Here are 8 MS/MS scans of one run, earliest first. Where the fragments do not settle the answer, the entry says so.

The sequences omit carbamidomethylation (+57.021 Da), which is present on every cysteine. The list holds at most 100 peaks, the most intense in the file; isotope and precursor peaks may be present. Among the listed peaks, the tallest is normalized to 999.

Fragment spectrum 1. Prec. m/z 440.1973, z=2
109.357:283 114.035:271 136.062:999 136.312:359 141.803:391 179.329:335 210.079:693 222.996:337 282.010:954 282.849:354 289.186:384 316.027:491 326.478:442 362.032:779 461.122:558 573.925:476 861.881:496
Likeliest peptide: not identified

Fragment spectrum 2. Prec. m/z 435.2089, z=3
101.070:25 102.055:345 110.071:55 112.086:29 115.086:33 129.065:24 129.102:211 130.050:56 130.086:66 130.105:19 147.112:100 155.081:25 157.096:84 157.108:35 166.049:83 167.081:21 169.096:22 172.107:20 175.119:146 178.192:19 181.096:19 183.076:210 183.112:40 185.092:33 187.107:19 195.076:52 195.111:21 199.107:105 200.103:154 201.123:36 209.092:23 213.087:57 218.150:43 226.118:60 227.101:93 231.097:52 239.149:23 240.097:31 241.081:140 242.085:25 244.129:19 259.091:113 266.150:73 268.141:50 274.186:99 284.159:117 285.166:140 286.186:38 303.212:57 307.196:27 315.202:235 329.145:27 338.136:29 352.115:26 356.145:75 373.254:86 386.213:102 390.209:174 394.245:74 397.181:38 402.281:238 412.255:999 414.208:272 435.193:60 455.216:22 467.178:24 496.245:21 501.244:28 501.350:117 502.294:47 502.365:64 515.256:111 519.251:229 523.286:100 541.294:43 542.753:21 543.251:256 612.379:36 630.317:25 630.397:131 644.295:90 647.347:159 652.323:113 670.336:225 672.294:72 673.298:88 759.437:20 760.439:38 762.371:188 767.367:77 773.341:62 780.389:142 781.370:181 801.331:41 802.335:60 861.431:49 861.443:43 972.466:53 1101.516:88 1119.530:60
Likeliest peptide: SPEEVDKESQR
Certainty: very strong
Precursor error: -0.2 ppm
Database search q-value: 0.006
Annotated peaks:
mz,ion
101.070,imm(Q)
102.055,imm(E)
112.086,imm(R-NH3)
157.096,a2
157.108,y1-H2O
167.081,b2-H2O
175.119,y1
185.092,b2
285.166,y2-H2O
390.209,y3
501.244,y4-H2O
519.251,y4
630.317,y5-NH3
647.347,y5
762.371,y6
861.443,y7
972.466,y8-H2O
1101.516,y9-H2O
1119.530,y9
Looks chimeric with: AQEEPPAK (2+), giving y1 147.112, b2 200.103, y2 218.150, y3 315.202, b3 329.145, y4 412.255, y5 541.294, y6 670.336

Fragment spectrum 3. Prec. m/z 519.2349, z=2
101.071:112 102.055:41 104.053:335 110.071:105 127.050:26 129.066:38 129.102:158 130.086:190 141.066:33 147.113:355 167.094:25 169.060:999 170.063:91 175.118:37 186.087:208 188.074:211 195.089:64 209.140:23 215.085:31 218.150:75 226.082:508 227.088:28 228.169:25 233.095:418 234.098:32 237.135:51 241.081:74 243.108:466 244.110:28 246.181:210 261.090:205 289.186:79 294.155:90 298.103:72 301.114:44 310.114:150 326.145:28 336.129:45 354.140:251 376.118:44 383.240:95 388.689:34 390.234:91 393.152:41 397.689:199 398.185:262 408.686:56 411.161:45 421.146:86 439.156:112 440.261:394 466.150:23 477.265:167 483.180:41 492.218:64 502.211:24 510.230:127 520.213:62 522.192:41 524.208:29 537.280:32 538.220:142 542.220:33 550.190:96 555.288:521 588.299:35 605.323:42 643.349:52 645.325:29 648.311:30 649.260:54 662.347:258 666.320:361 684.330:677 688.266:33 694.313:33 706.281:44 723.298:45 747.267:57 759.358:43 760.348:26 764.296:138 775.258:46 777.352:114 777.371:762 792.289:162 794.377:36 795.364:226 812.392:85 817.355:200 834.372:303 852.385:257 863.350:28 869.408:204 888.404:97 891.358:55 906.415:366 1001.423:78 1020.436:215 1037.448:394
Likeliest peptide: MEDGTPLM(+15.99)K
Certainty: moderate
Annotated peaks:
mz,ion
102.055,imm(E)
104.053,imm(M)
129.102,y1-H2O
130.086,y1-NH3
147.113,y1
233.095,a2
234.098,a2 13C
261.090,b2
376.118,b3
510.230,precursor-H2O++
588.299,y5-NH3
605.323,y5
645.325,y6-NH3
662.347,y6
759.358,y7-H2O
760.348,y7-NH3
777.371,y7
888.404,y8-H2O
891.358,b8
906.415,y8

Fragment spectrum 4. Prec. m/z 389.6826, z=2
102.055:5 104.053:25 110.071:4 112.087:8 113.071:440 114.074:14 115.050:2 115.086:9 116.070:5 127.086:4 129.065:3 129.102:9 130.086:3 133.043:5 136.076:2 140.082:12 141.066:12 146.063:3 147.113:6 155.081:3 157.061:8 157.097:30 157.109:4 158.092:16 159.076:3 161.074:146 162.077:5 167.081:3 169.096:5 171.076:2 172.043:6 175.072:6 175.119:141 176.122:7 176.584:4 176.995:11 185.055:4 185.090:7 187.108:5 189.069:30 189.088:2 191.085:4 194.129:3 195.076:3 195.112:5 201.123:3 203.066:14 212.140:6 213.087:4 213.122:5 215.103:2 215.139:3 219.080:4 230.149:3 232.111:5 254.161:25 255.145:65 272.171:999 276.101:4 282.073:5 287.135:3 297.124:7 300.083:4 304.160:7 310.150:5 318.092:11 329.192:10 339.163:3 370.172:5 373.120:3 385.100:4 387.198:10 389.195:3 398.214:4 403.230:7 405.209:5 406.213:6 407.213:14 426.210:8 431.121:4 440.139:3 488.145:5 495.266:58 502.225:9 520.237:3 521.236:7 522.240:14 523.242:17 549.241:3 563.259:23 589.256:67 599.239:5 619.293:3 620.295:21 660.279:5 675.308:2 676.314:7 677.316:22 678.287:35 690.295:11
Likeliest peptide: TGQEESK
Certainty: weak
Annotated peaks:
mz,ion
102.055,imm(E)
129.102,y1-H2O
130.086,y1-NH3
141.066,b2-H2O
147.113,y1
159.076,b2
287.135,b3
339.163,y6++
620.295,y5
660.279,y6-NH3
677.316,y6
Looks chimeric with: GMSDDPR (2+), giving y1 175.119, b2 189.069, y2 272.171, b3 276.101, y3 387.198, y4 502.225, y5 589.256

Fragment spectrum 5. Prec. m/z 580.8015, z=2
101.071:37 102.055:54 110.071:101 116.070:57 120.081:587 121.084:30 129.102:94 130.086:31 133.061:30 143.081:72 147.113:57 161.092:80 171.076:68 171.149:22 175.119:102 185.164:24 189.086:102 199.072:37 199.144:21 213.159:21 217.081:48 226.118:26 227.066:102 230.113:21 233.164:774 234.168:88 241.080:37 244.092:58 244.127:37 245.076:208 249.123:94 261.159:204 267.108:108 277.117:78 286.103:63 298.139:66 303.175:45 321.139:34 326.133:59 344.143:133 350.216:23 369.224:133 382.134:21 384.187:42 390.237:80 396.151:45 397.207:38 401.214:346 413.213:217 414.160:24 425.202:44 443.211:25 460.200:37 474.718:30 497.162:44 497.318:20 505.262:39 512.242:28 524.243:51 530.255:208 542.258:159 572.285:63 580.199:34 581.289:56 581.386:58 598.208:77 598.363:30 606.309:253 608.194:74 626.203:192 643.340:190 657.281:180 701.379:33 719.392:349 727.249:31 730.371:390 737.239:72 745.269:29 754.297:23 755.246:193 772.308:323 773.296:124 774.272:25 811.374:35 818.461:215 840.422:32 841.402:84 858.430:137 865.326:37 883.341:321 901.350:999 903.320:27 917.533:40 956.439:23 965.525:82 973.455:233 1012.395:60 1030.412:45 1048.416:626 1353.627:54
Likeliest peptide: none found

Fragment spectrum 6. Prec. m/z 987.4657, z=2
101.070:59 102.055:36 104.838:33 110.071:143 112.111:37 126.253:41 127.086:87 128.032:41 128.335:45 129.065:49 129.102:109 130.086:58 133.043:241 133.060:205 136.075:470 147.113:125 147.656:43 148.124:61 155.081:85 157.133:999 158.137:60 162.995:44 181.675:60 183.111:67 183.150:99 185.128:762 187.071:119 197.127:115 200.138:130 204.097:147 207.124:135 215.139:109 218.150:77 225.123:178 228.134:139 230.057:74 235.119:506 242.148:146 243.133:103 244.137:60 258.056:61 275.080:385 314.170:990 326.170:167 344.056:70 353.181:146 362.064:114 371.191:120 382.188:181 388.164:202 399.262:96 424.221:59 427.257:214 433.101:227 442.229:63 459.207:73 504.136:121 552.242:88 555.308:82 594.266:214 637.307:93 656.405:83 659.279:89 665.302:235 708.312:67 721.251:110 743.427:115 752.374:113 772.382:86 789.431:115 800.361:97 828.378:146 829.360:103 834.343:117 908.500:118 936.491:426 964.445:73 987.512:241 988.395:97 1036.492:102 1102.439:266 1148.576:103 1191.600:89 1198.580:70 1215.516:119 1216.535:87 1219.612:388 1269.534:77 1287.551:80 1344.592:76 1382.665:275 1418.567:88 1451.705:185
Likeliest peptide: unidentified

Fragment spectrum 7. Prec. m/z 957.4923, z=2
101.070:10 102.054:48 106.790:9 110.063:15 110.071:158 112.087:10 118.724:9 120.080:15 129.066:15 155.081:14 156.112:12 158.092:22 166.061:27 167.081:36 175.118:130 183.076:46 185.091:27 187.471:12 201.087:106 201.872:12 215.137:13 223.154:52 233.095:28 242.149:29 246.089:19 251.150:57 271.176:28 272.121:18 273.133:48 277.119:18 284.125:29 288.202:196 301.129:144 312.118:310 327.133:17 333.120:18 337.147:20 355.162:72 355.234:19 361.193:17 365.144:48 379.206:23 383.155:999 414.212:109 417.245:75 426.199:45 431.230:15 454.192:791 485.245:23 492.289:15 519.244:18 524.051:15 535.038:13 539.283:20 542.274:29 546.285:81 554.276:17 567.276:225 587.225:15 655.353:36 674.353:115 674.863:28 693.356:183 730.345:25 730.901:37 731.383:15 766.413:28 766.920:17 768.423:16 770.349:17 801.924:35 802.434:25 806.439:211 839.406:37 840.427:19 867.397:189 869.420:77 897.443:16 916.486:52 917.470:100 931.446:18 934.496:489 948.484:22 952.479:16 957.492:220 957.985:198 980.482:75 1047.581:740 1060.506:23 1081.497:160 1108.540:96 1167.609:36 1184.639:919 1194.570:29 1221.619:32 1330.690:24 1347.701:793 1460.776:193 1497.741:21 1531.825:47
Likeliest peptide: unidentified

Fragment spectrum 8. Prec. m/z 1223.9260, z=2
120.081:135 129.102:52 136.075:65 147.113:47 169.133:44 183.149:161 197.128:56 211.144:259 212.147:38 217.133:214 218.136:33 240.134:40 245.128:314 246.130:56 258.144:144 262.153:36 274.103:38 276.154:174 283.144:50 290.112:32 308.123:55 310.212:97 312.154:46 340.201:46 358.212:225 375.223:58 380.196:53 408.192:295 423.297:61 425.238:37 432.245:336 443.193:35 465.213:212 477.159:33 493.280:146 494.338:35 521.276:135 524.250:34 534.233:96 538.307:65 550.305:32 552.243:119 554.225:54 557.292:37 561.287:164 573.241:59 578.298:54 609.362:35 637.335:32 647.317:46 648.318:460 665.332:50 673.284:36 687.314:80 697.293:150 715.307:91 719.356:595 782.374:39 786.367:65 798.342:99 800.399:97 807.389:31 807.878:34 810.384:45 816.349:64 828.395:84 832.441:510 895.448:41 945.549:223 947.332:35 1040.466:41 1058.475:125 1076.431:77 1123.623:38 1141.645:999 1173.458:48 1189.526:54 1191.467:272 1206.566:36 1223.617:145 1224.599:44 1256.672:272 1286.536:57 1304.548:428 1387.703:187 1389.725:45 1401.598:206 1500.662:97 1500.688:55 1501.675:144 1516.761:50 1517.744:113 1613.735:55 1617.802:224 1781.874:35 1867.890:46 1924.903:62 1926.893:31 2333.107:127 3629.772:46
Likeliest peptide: not identified

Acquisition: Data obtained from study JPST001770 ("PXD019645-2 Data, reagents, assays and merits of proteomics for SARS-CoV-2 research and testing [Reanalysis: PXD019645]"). Digestion protease: trypsin. Instrument for these spectra: Orbitrap Fusion Lumos.